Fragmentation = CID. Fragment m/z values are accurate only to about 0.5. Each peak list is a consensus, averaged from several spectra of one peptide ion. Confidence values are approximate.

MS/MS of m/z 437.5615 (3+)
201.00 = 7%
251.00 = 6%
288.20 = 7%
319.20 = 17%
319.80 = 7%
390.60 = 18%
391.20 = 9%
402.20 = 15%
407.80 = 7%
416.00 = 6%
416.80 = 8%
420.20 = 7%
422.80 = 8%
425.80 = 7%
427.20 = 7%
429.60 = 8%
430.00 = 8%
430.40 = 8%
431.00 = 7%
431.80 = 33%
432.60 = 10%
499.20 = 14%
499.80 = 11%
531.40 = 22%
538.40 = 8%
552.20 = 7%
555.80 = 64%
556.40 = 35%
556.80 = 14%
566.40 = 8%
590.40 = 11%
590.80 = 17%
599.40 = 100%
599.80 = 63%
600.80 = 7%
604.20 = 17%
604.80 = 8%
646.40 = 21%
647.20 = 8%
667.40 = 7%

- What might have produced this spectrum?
  1. ISLHDVDENIR, 99%

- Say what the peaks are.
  [(288.20, "y2"), (390.60, "b7(2+)"), (402.20, "y3"), (431.80, "parent-H2O(3+)"), (499.20, "y8(2+)"), (531.40, "y4"), (555.80, "y9(2+)"), (566.40, "b5"), (590.40, "y10-H2O(2+)"), (599.40, "y10(2+)"), (646.40, "y5")]